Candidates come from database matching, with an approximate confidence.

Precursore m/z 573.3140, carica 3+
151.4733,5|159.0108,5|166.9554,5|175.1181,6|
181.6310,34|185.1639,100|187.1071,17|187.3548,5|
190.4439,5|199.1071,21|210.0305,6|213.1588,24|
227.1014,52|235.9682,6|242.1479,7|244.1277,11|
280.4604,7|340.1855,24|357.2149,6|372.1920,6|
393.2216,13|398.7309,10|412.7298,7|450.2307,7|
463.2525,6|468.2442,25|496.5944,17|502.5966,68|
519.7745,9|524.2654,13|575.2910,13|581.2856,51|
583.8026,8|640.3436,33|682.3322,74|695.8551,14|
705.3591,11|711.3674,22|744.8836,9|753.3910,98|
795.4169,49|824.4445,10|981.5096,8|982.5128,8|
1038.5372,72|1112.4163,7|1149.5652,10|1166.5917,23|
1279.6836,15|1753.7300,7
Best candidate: VLPELQGK(+58.01)LTGMAFR
Confidence in the match: likely, 75%
Peak labels: 185.1639 -> a2; 753.3910 -> y13++; 682.3322 -> y6; 1038.5372 -> y9; 502.5966 -> y13+++; 227.1014 -> internal-PE; 581.2856 -> y5; 795.4169 -> y7; 640.3436 -> y11++; 468.2442 -> internal-PELQ; 213.1588 -> b2; 340.1855 -> internal-LPE; 1166.5917 -> y10; 711.3674 -> internal-PELQGK(+58.01); 199.1071 -> internal-PE-CO; 1279.6836 -> y11; 695.8551 -> y12-H2O++; 393.2216 -> y3; 575.2910 -> y10-NH3++; 524.2654 -> y4; 244.1277 -> internal-GK(+58.01); 1149.5652 -> y10-NH3; 744.8836 -> y13-NH3++; 519.7745 -> y9++; 583.8026 -> y10++; 982.5128 -> y8 isotope; 981.5096 -> y8; 242.1479 -> internal-LQ; 357.2149 -> internal-GK(+58.01)L; 175.1181 -> y1

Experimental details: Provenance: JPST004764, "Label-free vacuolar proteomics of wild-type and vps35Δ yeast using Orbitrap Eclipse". Origin (species): Saccharomyces cerevisiae. Experimental condition: strain: BY4741; material: isolated vacuoles; genotype: vps35 deletion; time: stationary phase. Enzyme used for proteolysis: trypsin. Spectra were recorded on Orbitrap Eclipse using HCD fragmentation.